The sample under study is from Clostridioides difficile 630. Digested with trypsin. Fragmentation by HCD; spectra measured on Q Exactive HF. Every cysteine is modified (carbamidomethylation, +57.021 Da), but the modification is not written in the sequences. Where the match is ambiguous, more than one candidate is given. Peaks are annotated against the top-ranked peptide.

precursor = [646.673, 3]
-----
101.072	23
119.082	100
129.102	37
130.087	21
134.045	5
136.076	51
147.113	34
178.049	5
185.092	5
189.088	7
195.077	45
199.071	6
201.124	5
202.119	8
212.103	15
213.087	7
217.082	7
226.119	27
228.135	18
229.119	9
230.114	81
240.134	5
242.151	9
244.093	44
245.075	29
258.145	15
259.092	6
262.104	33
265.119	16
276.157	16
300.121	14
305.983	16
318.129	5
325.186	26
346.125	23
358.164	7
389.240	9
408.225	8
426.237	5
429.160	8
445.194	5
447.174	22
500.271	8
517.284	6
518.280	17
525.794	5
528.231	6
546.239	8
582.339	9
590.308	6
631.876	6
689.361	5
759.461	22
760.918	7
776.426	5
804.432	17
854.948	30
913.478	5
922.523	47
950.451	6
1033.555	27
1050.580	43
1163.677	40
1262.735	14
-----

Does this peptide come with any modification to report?
Modifications to report: none.

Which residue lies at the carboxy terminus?
The residue is lysine (K).

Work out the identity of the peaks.
147.113 y1
276.157 y2
389.240 y3
518.280 y4
759.461 y6
922.523 y7
1050.580 y8
525.794 y8²⁺
1163.677 y9
582.339 y9²⁺
1262.735 y10
631.876 y10²⁺
760.918 y12²⁺
804.432 y13²⁺
854.948 y14²⁺
230.114 b2
129.102 y1-H2O
130.087 y1-NH3
258.145 y2-H2O
500.271 y4-H2O
1033.555 y8-NH3
517.284 y8-NH3²⁺
212.103 b2-H2O
213.087 b2-NH3
202.119 a2
189.088 int TS
199.071 int SE-H2O
201.124 int EV-CO
217.082 int SE
229.119 int EV
242.151 int IQ
259.092 int EE
300.121 int TSE-H2O
318.129 int TSE
346.125 int SEE
358.164 int EEV
445.194 int SEEV
447.174 int TSEE
101.072 Imm-Q
136.076 Imm-Y

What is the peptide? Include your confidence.
  TQTSEEVIQYIKEIEK [confident]

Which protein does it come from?
Atp/gtp-binding protein (CD630_01140, Q18CK2), residues 135 to 150.

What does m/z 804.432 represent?
Assignment for m/z 804.432: y13²⁺, i.e. the last 13 residues (SEEVIQYIKEIEK), charge 2+.